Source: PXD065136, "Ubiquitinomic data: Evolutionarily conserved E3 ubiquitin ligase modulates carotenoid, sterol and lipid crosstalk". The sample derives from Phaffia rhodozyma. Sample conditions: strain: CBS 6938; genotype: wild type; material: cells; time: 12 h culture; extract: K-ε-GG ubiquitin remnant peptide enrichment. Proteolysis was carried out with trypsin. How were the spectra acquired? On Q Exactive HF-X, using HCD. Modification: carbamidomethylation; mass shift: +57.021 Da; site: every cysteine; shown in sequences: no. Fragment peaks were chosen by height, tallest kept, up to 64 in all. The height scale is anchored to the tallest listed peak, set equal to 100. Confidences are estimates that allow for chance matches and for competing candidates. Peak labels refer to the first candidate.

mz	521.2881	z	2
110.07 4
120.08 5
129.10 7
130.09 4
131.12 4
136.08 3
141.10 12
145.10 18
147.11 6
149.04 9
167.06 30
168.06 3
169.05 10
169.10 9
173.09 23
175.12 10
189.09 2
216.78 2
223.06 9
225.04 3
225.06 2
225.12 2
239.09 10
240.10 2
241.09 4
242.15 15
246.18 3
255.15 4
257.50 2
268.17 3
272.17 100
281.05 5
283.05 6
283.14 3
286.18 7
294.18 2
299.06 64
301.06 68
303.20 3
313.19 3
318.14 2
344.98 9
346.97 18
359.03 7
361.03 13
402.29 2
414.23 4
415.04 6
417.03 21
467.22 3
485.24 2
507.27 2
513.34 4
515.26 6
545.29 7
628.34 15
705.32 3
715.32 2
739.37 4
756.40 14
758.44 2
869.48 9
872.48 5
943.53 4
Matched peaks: y_1 +R at 175.12 | y_2 +P at 272.17 | y_4 +QD at 515.26 | y_5 +L at 628.34 | y_6 +Q at 756.40 | y_7 +L at 869.48 | b_2 +TA at 173.09 | b_3 +L at 286.18 | b_4 +Q at 414.23 | y_2-NH3 at 255.15 | y_6-NH3 at 739.37 | b_3-H2O at 268.17 | a_2 at 145.10 | int ALQ at 313.19 | int QLQD at 485.24
Peptide matches:
  TALQLQDPR (99%)
Modified residues: none | Molecular formula: C44H76N14O15 | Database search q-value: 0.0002 | Protein: Proteasome subunit alpha type (A0A0F7SSB1) | Protein positions: 51-59 | Organism: Phaffia rhodozyma | Measured neutral mass: 1040.562 Da | Order not fixed by the main ion series: T1-A2, Q6-D7